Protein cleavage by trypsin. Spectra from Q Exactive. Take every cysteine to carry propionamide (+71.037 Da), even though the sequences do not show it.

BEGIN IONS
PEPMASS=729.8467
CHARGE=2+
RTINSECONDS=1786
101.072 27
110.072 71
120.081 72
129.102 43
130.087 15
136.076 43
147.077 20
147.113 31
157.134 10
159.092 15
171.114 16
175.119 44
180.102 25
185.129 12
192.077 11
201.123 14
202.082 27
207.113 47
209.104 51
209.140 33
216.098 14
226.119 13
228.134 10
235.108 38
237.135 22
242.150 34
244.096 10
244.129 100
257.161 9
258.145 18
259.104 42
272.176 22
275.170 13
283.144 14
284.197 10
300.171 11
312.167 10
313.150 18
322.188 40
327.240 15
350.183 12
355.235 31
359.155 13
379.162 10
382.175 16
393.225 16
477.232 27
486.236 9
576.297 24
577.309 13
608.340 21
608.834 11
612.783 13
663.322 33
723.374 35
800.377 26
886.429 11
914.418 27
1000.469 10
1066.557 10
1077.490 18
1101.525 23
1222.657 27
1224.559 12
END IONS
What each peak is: 147.113 y1 +K; 275.170 y2 +Q; 477.232 y4 +SD; 576.297 y5 +V; 723.374 y6 +F; 886.429 y7 +Y; 1000.469 y8 +N; 1101.525 y9 +T; 202.082 b2 +SN; 259.104 b3 +G; 129.102 y1-H2O; 130.087 y1-NH3; 257.161 y2-H2O; 258.145 y2-NH3; 379.162 int TNY; 101.072 immonium Q; 120.081 immonium F; 136.076 immonium Y
Call: SNGVTNYFVSDQK (prob. 99%)
Mass error: +0.1 ppm; Bonds covered: 10 of 12; Neutral mass: 1457.679 Da